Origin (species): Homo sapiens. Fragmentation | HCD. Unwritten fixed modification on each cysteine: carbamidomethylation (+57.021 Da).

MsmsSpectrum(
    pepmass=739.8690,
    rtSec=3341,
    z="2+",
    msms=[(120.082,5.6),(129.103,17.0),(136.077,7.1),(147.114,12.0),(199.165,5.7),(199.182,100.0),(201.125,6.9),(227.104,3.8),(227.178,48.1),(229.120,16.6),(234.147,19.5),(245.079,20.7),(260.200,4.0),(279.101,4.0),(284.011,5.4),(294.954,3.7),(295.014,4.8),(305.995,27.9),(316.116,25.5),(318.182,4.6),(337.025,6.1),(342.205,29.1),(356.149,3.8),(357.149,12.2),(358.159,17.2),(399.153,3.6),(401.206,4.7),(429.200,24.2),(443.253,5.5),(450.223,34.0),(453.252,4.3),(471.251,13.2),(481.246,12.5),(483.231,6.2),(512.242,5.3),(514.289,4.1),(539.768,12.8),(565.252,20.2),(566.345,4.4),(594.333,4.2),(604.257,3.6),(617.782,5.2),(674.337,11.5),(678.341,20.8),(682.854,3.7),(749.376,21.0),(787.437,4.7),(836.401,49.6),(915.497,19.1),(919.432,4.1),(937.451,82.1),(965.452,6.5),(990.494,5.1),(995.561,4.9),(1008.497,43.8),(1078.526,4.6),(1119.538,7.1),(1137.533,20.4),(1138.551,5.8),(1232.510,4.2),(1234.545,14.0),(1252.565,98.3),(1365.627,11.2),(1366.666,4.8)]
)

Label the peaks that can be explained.
147.114: y1 +K; 234.147: y2 +S; 450.223: y4 +SE; 565.252: y5 +D; 678.341: y6 +L; 749.376: y7 +A; 836.401: y8 +S; 937.451: y9 +T; 1008.497: y10 +A; 1137.533: y11 +E; 1252.565: y12 +D; 1365.627: y13 +L; 227.178: b2 +IL; 342.205: b3 +D; 471.251: b4 +E; 129.103: y1-H2O; 919.432: y9-H2O; 990.494: y10-H2O; 1119.538: y11-H2O; 1234.545: y12-H2O; 617.782: y12-H2O^2+; 199.182: a2; 443.253: a4; 201.125: int(LD-CO); 229.120: int(LD); 245.079: int(DE); 316.116: int(DEA); 429.200: int(LDEA)

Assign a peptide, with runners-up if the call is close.
ILDEATSALDSESK (0.99)

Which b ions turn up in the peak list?
b2, b3 and b4.